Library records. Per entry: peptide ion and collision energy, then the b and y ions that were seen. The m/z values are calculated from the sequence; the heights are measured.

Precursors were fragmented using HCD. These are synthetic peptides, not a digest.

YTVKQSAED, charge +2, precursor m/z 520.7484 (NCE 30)
134.045 93 y1
263.087 30 y2
265.118 85 b2
354.190 15 b6^2+
389.708 18 b7^2+
454.230 24 b8^2+
492.282 13 b4
620.340 11 b5
677.310 63 y6
707.372 32 b6
776.378 100 y7
778.409 70 b7
877.426 42 y8
907.452 23 b8

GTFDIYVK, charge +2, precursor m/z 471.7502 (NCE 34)
147.113 58 y1
159.076 53 b2
246.181 65 y2
392.716 5 y6^2+
409.245 67 y3
421.172 6 b4
522.329 61 y4
637.356 100 y5
784.424 80 y6

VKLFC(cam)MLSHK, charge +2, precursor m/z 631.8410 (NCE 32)
147.113 22 y1
228.171 39 b2
284.172 27 y2
341.255 22 b3
371.204 23 y3
388.183 2 y6^2+
461.717 3 y7^2+
484.288 10 y4
488.323 3 b4
518.259 12 y8^2+
558.788 3 b9^2+
582.307 36 y9^2+
615.328 17 y5
775.359 34 y6
779.394 2 b6
892.478 3 b7
922.427 70 y7
979.510 5 b8
1035.511 100 y8
1116.569 5 b9
1163.606 3 y9

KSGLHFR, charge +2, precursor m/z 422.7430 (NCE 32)
175.119 15 y1
315.180 5 y5^2+
322.187 9 y2
358.696 9 y6^2+
459.246 15 y3
572.330 5 y4
629.352 35 y5
716.384 100 y6

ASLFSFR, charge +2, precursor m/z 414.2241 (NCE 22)
159.076 20 b2
175.119 2 y1
272.160 7 b3
278.648 2 y4^2+
322.187 4 y2
335.190 24 y5^2+
378.706 4 y6^2+
409.219 46 y3
419.229 1 b4
556.288 100 y4
669.372 45 y5
756.404 12 y6

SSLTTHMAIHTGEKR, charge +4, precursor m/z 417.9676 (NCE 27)
175.071 38 b2
175.119 21 y1
295.666 8 y5^2+
303.214 22 y2
364.196 23 y6^2+
393.873 30 y10^3+
420.738 10 y7^2+
427.556 34 y11^3+
456.257 13 y8^2+
461.238 90 y12^3+
489.278 28 y4
498.933 100 y13^3+
521.777 44 y9^2+
527.944 56 y14^3+
590.326 79 y5
640.830 46 y11^2+
691.354 55 y12^2+
727.385 17 y6
911.506 12 y8
1042.546 7 y9

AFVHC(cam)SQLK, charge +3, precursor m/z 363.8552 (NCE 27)
147.113 12 y1
219.113 5 b2
260.197 5 y2
386.692 100 y6^2+
388.255 1 y3
436.226 30 y7^2+
475.287 9 y4
509.761 15 y8^2+
635.318 41 y5
772.377 21 y6

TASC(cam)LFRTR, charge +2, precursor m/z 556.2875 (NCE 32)
173.092 97 b2
175.119 100 y1
260.124 18 b3
276.167 32 y2
290.172 6 y4^2+
346.714 6 y5^2+
420.155 9 b4
426.729 21 y6^2+
432.268 6 y3
470.245 93 y7^2+
505.764 57 y8^2+
579.336 18 y4
692.420 18 y5
836.408 38 b7
852.451 13 y6
937.456 31 b8
939.483 21 y7